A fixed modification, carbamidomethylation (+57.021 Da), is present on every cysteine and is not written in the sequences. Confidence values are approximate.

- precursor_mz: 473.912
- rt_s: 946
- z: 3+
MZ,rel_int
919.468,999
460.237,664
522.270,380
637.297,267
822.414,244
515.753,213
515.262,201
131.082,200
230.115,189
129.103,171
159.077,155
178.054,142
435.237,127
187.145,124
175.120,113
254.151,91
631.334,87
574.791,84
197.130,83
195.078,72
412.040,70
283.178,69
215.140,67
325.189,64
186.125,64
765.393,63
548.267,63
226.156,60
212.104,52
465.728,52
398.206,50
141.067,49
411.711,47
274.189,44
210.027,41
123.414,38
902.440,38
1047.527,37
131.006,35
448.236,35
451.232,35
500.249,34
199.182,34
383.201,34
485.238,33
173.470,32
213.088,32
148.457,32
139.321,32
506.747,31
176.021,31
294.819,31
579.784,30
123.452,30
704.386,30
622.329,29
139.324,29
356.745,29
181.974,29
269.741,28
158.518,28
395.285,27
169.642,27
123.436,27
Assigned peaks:
m/z 175.120: y1
m/z 435.237: y3
m/z 522.270: y4
m/z 637.297: y5
m/z 765.393: y6
m/z 383.201: y6++
m/z 822.414: y7
m/z 411.711: y7++
m/z 919.468: y8
m/z 460.237: y8++
m/z 1047.527: y9
m/z 574.791: y10++
m/z 631.334: y11++
m/z 159.077: b2
m/z 902.440: y8-NH3
m/z 451.232: y8-H2O++
m/z 515.262: y9-H2O++
m/z 515.753: y9-NH3++
m/z 622.329: y11-H2O++
m/z 141.067: b2-H2O
m/z 254.151: b3-H2O
m/z 131.082: a2
m/z 186.125: internal-GK
m/z 187.145: internal-TL-CO
m/z 197.130: internal-TL-H2O
m/z 212.104: internal-TQ-H2O
m/z 215.140: internal-TL
m/z 230.115: internal-TQ
m/z 283.178: internal-PGK
m/z 398.206: internal-PGKD
m/z 485.238: internal-PGKDS
Assignment: GTLTQPGKDSPYR, confident, 99%
Modifications: none
Formula: C61H98N18O21
Calculated mass: 1418.7154 Da
Bonds covered: 10 of 12
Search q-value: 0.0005

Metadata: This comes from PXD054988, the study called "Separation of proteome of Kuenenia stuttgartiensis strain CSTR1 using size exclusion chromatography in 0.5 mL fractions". The sample was taken from Candidatus Kuenenia stuttgartensis. Conditions of this sample: run type: fraction series; strain: CSTR1; material: cell extract; extract: size exclusion fraction F17 (0.5 mL); fraction: F17. Proteins were subjected to digestion with trypsin. Precursors were fragmented using HCD; instrument: Orbitrap Fusion.